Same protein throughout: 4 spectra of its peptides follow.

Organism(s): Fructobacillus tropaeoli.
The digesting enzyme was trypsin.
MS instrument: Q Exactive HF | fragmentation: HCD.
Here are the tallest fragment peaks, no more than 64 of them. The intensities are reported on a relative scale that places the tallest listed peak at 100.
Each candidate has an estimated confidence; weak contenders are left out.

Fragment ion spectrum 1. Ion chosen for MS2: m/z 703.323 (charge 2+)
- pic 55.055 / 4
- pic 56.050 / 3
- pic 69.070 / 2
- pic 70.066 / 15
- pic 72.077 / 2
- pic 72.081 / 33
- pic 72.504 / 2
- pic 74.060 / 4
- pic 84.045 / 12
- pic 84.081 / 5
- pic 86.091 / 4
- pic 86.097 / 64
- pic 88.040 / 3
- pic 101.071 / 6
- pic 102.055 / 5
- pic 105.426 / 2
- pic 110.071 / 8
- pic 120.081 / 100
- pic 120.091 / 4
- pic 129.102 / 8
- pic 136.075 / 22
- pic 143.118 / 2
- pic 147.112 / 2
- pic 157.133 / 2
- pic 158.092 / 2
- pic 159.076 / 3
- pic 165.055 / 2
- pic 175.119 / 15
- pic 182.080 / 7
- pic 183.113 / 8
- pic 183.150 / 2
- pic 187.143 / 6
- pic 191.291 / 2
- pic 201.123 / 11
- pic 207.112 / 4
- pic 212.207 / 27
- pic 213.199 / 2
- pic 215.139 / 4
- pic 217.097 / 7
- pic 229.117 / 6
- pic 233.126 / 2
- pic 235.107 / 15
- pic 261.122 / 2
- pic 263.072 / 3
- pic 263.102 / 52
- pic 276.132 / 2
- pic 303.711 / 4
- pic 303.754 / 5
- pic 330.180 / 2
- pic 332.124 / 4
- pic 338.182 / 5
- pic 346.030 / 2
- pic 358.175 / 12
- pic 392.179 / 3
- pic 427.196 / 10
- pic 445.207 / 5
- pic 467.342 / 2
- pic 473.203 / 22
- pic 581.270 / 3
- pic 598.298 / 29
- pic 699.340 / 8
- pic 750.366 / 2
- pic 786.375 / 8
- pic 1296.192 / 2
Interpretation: [Gln->pyro-Glu]-QVFDFSTPYYR
Chance of being right: 99%
Next best: none found
What each peak is:
m/z 70.066: immonium P
m/z 72.081: immonium V
m/z 74.060: immonium T
m/z 84.045: a1
m/z 88.040: immonium D
m/z 101.071: immonium Q
m/z 120.081: immonium F
m/z 136.075: immonium Y
m/z 158.092: y1-17
m/z 175.119: y1
m/z 183.113: a2
m/z 207.112: internal-FS-28
m/z 217.097: internal-FS-18
m/z 233.126: internal-PY-28
m/z 235.107: internal-FS
m/z 261.122: internal-PY
m/z 263.102: internal-FD
m/z 330.180: a3
m/z 338.182: y2
m/z 358.175: b3
m/z 445.207: a4
m/z 473.203: b4
m/z 581.270: y4-17
m/z 598.298: y4
m/z 699.340: y5
m/z 786.375: y6

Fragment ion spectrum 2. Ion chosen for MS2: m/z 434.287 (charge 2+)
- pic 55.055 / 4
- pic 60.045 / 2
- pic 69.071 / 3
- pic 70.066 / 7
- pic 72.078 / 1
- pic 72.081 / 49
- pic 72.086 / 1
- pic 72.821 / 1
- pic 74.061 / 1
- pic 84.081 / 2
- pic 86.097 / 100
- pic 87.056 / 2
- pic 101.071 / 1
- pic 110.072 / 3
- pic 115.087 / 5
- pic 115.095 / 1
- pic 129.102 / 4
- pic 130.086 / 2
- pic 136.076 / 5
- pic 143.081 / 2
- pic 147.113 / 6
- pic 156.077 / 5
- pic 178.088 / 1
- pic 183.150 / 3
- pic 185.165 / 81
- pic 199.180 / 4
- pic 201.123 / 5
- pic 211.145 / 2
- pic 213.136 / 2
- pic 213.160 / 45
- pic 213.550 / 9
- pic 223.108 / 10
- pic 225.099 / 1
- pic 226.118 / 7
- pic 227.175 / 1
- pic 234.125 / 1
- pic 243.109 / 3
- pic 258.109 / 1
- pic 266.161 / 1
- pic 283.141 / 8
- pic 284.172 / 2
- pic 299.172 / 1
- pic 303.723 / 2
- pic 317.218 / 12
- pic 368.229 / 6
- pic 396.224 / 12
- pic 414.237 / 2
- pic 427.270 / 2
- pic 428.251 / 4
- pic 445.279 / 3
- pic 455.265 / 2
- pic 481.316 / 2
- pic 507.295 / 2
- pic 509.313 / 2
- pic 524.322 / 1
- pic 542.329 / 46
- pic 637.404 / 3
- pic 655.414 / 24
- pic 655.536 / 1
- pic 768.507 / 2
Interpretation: VIIPQGLK
Chance of being right: 99%
Next best: none found
What each peak is:
m/z 70.066: immonium P
m/z 72.081: immonium V
m/z 84.081: immonium K-17
m/z 86.097: immonium L/I
m/z 101.071: immonium Q
m/z 129.102: y1-18
m/z 130.086: y1-17
m/z 147.113: y1
m/z 183.150: internal-IP-28
m/z 185.165: a2
m/z 199.180: internal-II-28
m/z 211.145: internal-IP
m/z 213.160: b2
m/z 226.118: internal-PQ
m/z 227.175: internal-II
m/z 283.141: internal-PQG
m/z 299.172: internal-QGL
m/z 317.218: y3
m/z 396.224: internal-IPQG
m/z 428.251: y4-17
m/z 445.279: y4
m/z 542.329: y5
m/z 655.414: y6

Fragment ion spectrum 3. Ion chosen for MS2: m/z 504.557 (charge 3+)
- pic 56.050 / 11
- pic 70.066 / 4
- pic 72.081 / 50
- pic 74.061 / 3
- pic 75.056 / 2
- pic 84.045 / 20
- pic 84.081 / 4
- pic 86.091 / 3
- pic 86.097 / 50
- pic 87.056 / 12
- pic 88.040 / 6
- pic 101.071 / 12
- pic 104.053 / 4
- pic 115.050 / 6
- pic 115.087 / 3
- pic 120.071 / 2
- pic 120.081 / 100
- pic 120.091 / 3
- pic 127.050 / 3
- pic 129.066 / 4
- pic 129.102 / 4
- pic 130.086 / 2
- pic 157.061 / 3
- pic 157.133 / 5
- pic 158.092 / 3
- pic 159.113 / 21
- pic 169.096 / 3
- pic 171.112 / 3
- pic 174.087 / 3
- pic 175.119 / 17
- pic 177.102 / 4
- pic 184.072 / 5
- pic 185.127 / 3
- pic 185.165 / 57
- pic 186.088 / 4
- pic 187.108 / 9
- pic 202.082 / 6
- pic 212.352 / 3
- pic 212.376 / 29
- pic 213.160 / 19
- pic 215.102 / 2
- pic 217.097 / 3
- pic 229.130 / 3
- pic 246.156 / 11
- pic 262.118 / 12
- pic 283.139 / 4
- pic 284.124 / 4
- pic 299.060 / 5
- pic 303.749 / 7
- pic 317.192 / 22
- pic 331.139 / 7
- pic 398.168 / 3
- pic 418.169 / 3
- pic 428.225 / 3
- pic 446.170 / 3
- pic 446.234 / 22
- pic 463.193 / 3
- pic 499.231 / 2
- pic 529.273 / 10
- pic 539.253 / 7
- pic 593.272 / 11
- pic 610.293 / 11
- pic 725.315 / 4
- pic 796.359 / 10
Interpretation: GGFNSVDGGQM[Oxidation]EAAR
Chance of being right: 99%
Next best: none found
What each peak is:
m/z 72.081: immonium V
m/z 84.045: immonium E-18
m/z 87.056: a2
m/z 88.040: immonium D
m/z 101.071: immonium Q
m/z 104.053: immonium M
m/z 115.050: b2
m/z 120.081: immonium F
m/z 158.092: y1-17
m/z 159.113: internal-SV-28
m/z 169.096: internal-SV-18
m/z 174.087: internal-NS-28
m/z 175.119: y1
m/z 184.072: internal-NS-18
m/z 186.088: internal-GQ
m/z 187.108: internal-SV
m/z 202.082: internal-NS
m/z 215.102: internal-VD
m/z 229.130: y2-17
m/z 246.156: y2
m/z 262.118: b3
m/z 317.192: y3
m/z 428.225: y4-18
m/z 446.170: b5-17
m/z 446.234: y4
m/z 463.193: b5
m/z 529.273: y5-64
m/z 593.272: y5
Likely interfering peptide: LVADAGGSYR [z=2] - b2 213.160, y5 539.253, y6 610.293, y7 725.315, y8 796.359

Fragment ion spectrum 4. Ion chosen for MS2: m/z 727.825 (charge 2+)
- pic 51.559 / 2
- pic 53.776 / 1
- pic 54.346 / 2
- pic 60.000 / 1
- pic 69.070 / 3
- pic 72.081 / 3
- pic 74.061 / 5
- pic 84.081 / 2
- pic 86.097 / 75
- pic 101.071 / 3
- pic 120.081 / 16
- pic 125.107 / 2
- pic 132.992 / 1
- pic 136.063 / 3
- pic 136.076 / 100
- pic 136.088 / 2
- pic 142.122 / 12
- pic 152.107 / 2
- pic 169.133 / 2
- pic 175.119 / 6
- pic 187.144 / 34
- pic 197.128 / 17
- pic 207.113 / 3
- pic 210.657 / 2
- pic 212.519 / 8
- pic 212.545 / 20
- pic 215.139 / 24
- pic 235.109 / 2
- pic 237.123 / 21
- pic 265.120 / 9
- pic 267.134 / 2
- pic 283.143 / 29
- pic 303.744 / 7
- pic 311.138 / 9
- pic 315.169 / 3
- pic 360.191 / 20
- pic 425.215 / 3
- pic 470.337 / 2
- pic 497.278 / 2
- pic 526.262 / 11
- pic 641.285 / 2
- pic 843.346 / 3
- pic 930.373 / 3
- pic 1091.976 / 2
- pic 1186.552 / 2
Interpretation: ITYFSDSDTSYR
Chance of being right: 99%
Next best: none found
What each peak is:
m/z 74.061: immonium T
m/z 86.097: immonium L/I
m/z 120.081: immonium F
m/z 136.076: immonium Y
m/z 175.119: y1
m/z 187.144: a2
m/z 197.128: b2-18
m/z 207.113: internal-FS-28
m/z 215.139: b2
m/z 235.109: internal-FS
m/z 237.123: internal-TY-28
m/z 265.120: internal-TY
m/z 283.143: internal-YF-28
m/z 311.138: internal-YF
m/z 360.191: b3-18
m/z 425.215: y3
m/z 526.262: y4
m/z 641.285: y5
m/z 843.346: y7
m/z 930.373: y8

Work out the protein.
Glutamine-binding protein/glutamine transport system permease (FTRO_0060550, A0A3F3HFX7).

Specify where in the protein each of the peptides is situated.
QVFDFSTPYYR (106-116), ITYFSDSDTSYR (163-174), GGFNSVDGGQMEAAR (375-389), VIIPQGLK (402-409).

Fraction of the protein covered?
10%, that is 46 of 482 residues.